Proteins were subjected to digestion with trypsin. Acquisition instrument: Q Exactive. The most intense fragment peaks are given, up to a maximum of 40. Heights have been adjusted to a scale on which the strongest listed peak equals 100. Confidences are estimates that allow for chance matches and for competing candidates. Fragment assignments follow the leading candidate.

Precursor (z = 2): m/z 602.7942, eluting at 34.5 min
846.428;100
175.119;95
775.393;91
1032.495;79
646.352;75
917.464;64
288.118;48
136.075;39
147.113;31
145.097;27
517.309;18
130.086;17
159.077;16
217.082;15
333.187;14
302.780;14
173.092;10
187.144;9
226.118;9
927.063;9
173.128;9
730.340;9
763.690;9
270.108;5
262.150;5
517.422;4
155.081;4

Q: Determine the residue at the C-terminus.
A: Arginine, R.

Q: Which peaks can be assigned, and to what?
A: 175.119 is y1 | 262.150 is y2 | 333.187 is y3 | 517.309 is y5 | 646.352 is y6 | 775.393 is y7 | 846.428 is y8 | 917.464 is y9 | 1032.495 is y10 | 173.092 is b2 | 288.118 is b3 | 155.081 is b2-H2O | 270.108 is b3-H2O | 145.097 is a2 | 159.077 is int AS | 217.082 is int TD

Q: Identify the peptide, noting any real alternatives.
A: ATDAAEEAIASR
Chance of being right: 99%

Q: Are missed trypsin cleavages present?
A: None were missed.

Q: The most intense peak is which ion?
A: The ion at m/z 846.428 is y8, corresponding to the last 8 residues (AEEAIASR), charge 1+.

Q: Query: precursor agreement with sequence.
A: Compared with the calculated m/z (602.7938), the error amounts to +0.6 ppm.